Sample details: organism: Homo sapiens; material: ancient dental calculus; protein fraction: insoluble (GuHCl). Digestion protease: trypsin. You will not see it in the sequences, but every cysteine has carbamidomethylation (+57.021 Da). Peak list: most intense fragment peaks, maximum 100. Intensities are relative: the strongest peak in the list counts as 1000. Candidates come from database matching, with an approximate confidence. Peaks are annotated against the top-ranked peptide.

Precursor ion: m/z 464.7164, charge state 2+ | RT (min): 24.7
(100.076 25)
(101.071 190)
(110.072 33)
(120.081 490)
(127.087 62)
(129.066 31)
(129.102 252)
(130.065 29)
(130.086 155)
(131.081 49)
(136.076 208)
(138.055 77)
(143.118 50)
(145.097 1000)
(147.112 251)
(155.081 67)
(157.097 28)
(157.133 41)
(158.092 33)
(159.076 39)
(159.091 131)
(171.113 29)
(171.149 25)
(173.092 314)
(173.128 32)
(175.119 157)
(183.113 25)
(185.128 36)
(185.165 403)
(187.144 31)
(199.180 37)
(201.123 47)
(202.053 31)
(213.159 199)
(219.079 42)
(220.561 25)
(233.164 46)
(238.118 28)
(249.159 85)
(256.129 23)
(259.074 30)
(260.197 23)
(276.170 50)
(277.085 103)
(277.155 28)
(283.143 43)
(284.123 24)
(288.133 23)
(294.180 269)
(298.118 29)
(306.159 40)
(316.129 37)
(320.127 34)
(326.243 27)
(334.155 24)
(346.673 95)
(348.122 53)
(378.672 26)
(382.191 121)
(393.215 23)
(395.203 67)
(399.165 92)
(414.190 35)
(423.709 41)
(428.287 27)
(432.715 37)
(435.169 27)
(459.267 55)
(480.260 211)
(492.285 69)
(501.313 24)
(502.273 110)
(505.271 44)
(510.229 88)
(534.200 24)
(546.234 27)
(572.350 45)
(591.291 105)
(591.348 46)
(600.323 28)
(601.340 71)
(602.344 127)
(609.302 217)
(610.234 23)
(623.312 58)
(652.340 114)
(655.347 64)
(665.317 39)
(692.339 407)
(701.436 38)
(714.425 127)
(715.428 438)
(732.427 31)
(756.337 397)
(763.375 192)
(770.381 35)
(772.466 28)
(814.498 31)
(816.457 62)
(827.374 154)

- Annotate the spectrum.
  y1 +K at 147.112, y2 +F at 294.180, y3 +W at 480.260, y4 +E at 609.302, y5 +M[+15.9949] at 756.337, y5++ at 378.672, y6 +A at 827.374, y6++ at 414.190, b2 +TA at 173.092, b3 +M[+15.9949] at 320.127, y1-H2O at 129.102, y1-NH3 at 130.086, y2-H2O at 276.170, y2-NH3 at 277.155, y4-H2O at 591.291, y5-CH4SO at 692.339, y5-CH4SO++ at 346.673, y6-CH4SO at 763.375, y6-CH4SO++ at 382.191, b2-H2O at 155.081, b3-CH4SO at 256.129, a2 at 145.097, precursor-CH4SO++ at 432.715, AM[+15.9949]E internal at 348.122, AM[+15.9949]EW internal at 534.200, M[+15.9949]EWF internal at 610.234, F immonium at 120.081, W immonium at 159.091

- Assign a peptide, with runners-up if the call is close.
  TAM[+15.9949]EWFK (0.99)

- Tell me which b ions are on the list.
  b2 and b3.